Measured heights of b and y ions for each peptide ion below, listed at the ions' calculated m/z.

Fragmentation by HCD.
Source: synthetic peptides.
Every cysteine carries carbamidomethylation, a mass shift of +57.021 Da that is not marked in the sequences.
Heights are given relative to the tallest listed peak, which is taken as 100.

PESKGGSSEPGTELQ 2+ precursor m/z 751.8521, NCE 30
147.076 82 y(1)
227.103 16 b(2)
260.160 60 y(2)
314.135 9 b(3)
389.203 5 y(3)
430.193 3 b(9) 2+
442.230 12 b(4)
478.720 5 b(10) 2+
490.251 2 y(4)
499.251 7 b(5)
507.230 4 b(11) 2+
547.272 3 y(5)
556.273 5 b(6)
557.754 17 b(12) 2+
622.276 55 b(13) 2+
643.305 9 b(7)
644.325 100 y(6)
678.818 21 b(14) 2+
730.337 9 b(8)
773.368 2 y(7)
859.379 98 b(9)
956.432 4 b(10)
1013.453 6 b(11)
1114.501 12 b(12)
1189.570 2 y(12)
1243.544 37 b(13)
1276.602 6 y(13)
1356.628 21 b(14)
1405.644 2 y(14)

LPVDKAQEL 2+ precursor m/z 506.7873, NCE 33
132.102 11 y(1)
211.144 14 b(2)
261.145 3 y(2)
310.213 2 b(3)
389.203 3 y(3)
425.239 2 b(4)
441.240 9 b(8) 2+
450.245 100 y(8) 2+
460.240 2 y(4)
553.334 1 b(5)
588.335 8 y(5)
624.372 1 b(6)
703.362 48 y(6)
752.430 3 b(7)
802.430 48 y(7)
881.473 4 b(8)
899.483 28 y(8)

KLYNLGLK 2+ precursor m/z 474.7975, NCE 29
147.113 31 y(1)
242.186 9 b(2)
260.197 8 y(2)
317.218 13 y(3)
430.302 6 y(4)
519.293 2 b(4)
544.345 14 y(5)
689.398 7 b(6)
707.409 100 y(6)
802.482 9 b(7)
820.493 90 y(7)

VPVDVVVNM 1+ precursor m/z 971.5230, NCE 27
197.128 6 b(2)
264.101 4 y(2)
296.197 3 b(3)
363.170 3 y(3)
411.224 58 b(4)
510.292 99 b(5)
561.307 1 y(5)
609.361 100 b(6)
708.429 29 b(7)
822.472 12 b(8)
872.455 3 y(8)

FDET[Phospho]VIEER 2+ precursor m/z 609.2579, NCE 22
175.119 9 y(1)
263.103 29 b(2)
304.162 17 y(2)
392.145 19 b(3)
433.204 47 y(3)
478.210 15 y(7) 2+
535.724 9 y(8) 2+
546.288 100 y(4)
573.159 6 b(4)
645.357 21 y(5)
672.228 16 b(5)
785.312 7 b(6)
826.371 14 y(6)
914.354 3 b(7)
955.413 19 y(7)
1043.397 2 b(8)
1070.440 10 y(8)

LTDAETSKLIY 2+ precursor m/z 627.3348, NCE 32
182.081 100 y(1)
215.139 79 b(2)
295.165 27 y(2)
330.166 44 b(3)
401.203 14 b(4)
408.249 1 y(3)
423.714 5 b(8) 2+
462.755 1 y(8) 2+
480.256 3 b(9) 2+
530.246 13 b(5)
536.344 12 y(4)
623.376 10 y(5)
631.293 6 b(6)
718.325 6 b(7)
724.424 13 y(6)
846.420 33 b(8)
853.467 9 y(7)
924.504 9 y(8)
959.504 61 b(9)
1039.531 14 y(9)
1072.589 9 b(10)
1140.578 7 y(10)

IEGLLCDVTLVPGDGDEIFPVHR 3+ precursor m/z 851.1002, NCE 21
175.119 2 y(1)
243.134 9 b(2)
300.155 7 b(3)
413.239 12 b(4)
508.299 9 y(4)
526.324 5 b(5)
655.367 7 y(5)
669.826 100 y(12) 2+
686.354 2 b(6)
719.360 14 y(13) 2+
768.452 2 y(6)
775.902 2 y(14) 2+
801.381 2 b(7)
826.426 12 y(15) 2+
875.960 5 y(16) 2+
900.450 5 b(8)
933.473 9 y(17) 2+
1001.497 5 b(9)
1013.489 23 y(18) 2+
1069.542 2 y(9)
1070.031 21 y(19) 2+
1114.581 12 b(10)
1155.083 16 y(21) 2+
1213.650 19 b(11)
1219.605 2 y(22) 2+
1338.644 26 y(12)
1367.724 5 b(13)

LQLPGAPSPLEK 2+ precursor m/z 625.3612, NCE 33
147.113 1 y(1)
242.150 100 b(2)
276.155 1 y(2)
355.234 13 b(3)
448.248 21 y(9) 2+
486.292 12 y(4)
504.790 6 y(10) 2+
573.324 2 y(5)
670.377 22 y(6)
741.414 4 y(7)
798.436 10 y(8)
895.488 76 y(9)
1008.572 14 y(10)

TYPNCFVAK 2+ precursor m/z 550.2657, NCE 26
147.113 2 y(1)
218.150 2 y(2)
265.118 15 b(2)
418.210 100 y(7) 2+
499.742 4 y(8) 2+
624.317 3 y(5)
738.360 6 y(6)
835.413 85 y(7)

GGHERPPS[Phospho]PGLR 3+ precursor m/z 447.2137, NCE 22
175.119 7 y(1)
252.109 19 b(3)
269.130 3 b(5) 2+
317.656 3 b(6) 2+
381.152 6 b(4)
402.194 7 y(7) 2+
442.277 100 y(4)
449.682 31 b(8) 2+
480.245 19 y(8) 2+
537.253 4 b(5)
544.766 38 y(9) 2+
583.261 7 b(11) 2+
613.296 4 y(10) 2+
803.381 3 y(7)

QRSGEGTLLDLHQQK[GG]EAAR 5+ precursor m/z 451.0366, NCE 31
175.119 40 y(1)
215.114 3 b(4) 2+
246.156 28 y(2)
279.635 5 b(5) 2+
317.193 75 y(3)
344.690 2 y(5) 2+
358.670 5 b(7) 2+
372.199 5 b(3)
398.883 7 y(9) 3+
429.220 33 b(4)
446.236 68 y(4)
472.749 4 y(7) 2+
474.920 15 y(11) 3+
521.934 4 b(14) 3+
541.279 58 y(8) 2+
558.263 31 b(5)
597.821 42 y(9) 2+
608.318 4 y(15) 3+
615.284 26 b(6)
627.326 16 y(16) 3+
655.334 100 y(10) 2+
656.336 20 y(17) 3+
711.876 75 y(11) 2+
716.332 26 b(7)
768.418 20 y(12) 2+
782.397 5 b(14) 2+
816.432 15 y(6)
829.416 7 b(8)
944.491 22 y(7)

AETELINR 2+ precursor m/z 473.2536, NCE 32
175.119 9 y(1)
201.087 39 b(2)
289.162 23 y(2)
302.135 5 b(3)
402.246 40 y(3)
515.330 66 y(4)
644.373 40 y(5)
745.420 100 y(6)
874.463 3 y(7)

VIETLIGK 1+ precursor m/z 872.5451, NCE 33
147.113 7 y(1)
204.134 32 y(2)
213.160 49 b(2)
317.218 59 y(3)
342.202 33 b(3)
430.302 28 y(4)
443.250 100 b(4)
531.350 32 y(5)
556.334 58 b(5)
660.393 21 y(6)
669.418 11 b(6)
726.440 2 b(7)
773.477 4 y(7)